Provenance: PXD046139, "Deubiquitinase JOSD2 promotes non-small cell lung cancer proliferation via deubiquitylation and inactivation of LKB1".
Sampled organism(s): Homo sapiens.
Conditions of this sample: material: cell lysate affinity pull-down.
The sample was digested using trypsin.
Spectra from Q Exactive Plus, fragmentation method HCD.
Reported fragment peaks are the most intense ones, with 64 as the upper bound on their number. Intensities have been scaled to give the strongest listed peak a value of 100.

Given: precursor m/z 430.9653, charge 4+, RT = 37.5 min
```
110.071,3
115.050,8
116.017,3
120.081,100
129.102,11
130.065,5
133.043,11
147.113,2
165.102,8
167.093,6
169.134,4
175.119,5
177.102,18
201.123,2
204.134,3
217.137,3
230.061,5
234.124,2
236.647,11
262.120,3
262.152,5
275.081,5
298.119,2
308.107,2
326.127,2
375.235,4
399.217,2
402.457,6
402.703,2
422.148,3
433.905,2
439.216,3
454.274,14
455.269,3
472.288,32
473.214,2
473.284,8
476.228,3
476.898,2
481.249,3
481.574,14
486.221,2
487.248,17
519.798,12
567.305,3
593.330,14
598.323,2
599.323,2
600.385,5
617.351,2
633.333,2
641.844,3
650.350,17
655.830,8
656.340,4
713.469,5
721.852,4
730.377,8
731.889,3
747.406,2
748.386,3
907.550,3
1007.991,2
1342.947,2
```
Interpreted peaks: H immonium = 110.071, b2 = 115.050, F immonium = 120.081, C(cam) immonium = 133.043, y1 = 175.119, internal-IS = 201.123, a3 = 234.124, y4²⁺ = 236.647, b3 = 262.120, y2 = 262.152, internal-C[+57.0215]N = 275.081, internal-FC[+57.0215] = 308.107, internal-MH[+57.0215] = 326.127, y3 = 375.235, y12⁴⁺ = 402.457, b4 = 422.148, y10³⁺ = 433.905, y7²⁺ = 454.274, y4-NH3 = 455.269, y4 = 472.288, y11³⁺ = 487.248, y8²⁺ = 519.798, internal-MH[+57.0215]LK = 567.305, y9²⁺ = 593.330, y5 = 600.385, y10-NH3²⁺ = 641.844, y10²⁺ = 650.350, y6 = 713.469, b12-NH3²⁺ = 721.852, y11²⁺ = 730.377, y7 = 907.550
Sequence: GGFC[+57.0215]NFMH[+57.0215]LKPISR (probable)
Modified residues: carbamidomethylation on C4 and carbamidomethylation on H8 | Chemical formula: C76H117N23O19S2 | Theoretical neutral mass: 1719.8338 Da | Precursor mass error: -1.0 ppm | Intensity explained: 69% | Protein match: Splicing factor U2AF 35 kDa subunit (U2AF1, Q01081) | Location: 166-179 | Observed mass: 1719.832 Da | Order not shown by the fragments: none